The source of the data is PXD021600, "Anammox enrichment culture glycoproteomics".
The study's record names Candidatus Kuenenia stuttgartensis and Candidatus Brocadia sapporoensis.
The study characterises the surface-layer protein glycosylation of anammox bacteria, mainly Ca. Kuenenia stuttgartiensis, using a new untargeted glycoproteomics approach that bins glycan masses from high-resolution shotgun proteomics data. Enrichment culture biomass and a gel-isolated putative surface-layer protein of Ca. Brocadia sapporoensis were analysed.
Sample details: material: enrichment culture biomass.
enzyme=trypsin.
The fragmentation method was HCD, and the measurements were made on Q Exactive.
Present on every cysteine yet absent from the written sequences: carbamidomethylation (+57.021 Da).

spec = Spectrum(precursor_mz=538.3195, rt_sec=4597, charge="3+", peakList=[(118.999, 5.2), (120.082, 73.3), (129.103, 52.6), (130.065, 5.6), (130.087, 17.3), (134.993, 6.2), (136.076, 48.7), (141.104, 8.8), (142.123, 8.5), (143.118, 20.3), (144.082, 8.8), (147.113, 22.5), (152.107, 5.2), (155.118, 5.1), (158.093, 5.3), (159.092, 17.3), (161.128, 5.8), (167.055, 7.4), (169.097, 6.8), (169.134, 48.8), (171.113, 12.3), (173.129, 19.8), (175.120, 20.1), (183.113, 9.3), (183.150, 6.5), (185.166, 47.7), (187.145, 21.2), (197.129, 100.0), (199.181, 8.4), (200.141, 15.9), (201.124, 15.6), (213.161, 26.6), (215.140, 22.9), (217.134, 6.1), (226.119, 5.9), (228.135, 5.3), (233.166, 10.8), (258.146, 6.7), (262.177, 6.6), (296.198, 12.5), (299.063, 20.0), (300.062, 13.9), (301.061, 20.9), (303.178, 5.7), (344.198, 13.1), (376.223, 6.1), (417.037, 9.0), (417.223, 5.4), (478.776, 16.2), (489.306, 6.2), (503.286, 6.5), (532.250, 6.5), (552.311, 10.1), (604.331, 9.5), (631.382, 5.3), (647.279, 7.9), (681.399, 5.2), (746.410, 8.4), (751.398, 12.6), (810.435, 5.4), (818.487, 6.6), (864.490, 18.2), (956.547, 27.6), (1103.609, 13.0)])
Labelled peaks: 147.113 (y1), 503.286 (y4), 631.382 (y5), 746.410 (y6), 956.547 (y8), 478.776 (y8++), 1103.609 (y9), 552.311 (y9++), 215.140 (b2), 129.103 (y1-H2O), 130.087 (y1-NH3), 258.146 (y2-H2O), 197.129 (b2-H2O), 296.198 (b3-H2O), 187.145 (a2), 344.198 (int PVF), 681.399 (int PLDKNL), 120.082 (F immonium)
Putative peptide: LTVPVFPLDKNLEK [very strong, 99%]
Formula: C76H125N17O21
Calculated monoisotopic mass: 1611.9236 Da
Organism: Kuenenia stuttgartiensis
Neutral mass: 1611.937 Da
Residues whose order the peaks leave open: L1-T2, V3-V5, P7-L8, N11-E13